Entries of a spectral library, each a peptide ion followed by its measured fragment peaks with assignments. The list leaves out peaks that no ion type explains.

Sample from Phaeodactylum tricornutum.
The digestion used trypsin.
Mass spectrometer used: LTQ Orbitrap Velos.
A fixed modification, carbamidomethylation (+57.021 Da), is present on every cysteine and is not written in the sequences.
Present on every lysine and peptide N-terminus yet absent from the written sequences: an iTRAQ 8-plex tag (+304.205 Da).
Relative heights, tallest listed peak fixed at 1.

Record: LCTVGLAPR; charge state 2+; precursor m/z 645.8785
112.09:0.17 <imm(R-NH3)>
133.04:0.10 <imm(C(cam))>
157.10:0.18 <VG internal>
158.09:0.18 <y(1)-NH3>
175.12:0.48 <y(1)>
255.15:1.00 <y(2)-NH3>
262.08:0.07 <CT internal>
272.17:0.46 <y(2)>
326.18:0.33 <y(3)-NH3>
343.21:0.20 <y(3)>
390.30:0.11 <a(1)>
418.17:0.14 <CTVG internal>
418.29:0.53 <b(1)>
456.29:0.10 <y(4)>
513.31:0.53 <y(5)>
578.33:0.15 <b(2)>
612.38:0.28 <y(6)>
679.37:0.20 <b(3)>
713.43:0.41 <y(7)>
778.44:0.08 <b(4)>
835.46:0.43 <b(5)>
873.46:0.97 <y(8)>
948.55:0.13 <b(6)>
Chance of being right: 0.99